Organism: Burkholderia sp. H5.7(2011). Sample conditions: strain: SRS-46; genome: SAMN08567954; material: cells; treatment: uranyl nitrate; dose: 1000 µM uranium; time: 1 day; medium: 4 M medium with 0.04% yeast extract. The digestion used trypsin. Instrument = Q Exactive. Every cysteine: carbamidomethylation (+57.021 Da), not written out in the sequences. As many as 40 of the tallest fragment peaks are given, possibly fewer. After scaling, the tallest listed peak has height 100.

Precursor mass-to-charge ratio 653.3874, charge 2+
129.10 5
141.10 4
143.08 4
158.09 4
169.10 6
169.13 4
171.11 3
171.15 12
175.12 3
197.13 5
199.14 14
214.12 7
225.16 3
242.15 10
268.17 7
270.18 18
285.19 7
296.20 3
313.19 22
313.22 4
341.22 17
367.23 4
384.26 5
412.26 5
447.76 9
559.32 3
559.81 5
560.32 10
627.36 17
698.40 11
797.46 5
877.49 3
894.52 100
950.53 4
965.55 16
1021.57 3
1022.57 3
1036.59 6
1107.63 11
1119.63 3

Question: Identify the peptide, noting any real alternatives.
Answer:
1) VVAAAPVAPAGVQR - very strong, 99%

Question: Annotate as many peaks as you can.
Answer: 175.12 (y1); 627.36 (y6); 698.40 (y7); 797.46 (y8); 894.52 (y9); 447.76 (y9++); 965.55 (y10); 1036.59 (y11); 1107.63 (y12); 199.14 (b2); 270.18 (b3); 341.22 (b4); 412.26 (b5); 158.09 (y1-NH3); 877.49 (y9-NH3); 171.15 (a2); 313.22 (a4); 384.26 (a5); 141.10 (int(AP-CO)); 143.08 (int(AA)); 169.10 (int(AP)); 169.13 (int(PV-CO)); 171.11 (int(VA)); 197.13 (int(PV)); 214.12 (int(AAA)); 242.15 (int(VAA)); 268.17 (int(APV)); 313.19 (int(VAAA))

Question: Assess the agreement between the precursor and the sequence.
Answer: Expected m/z 653.3855; deviation +2.9 ppm.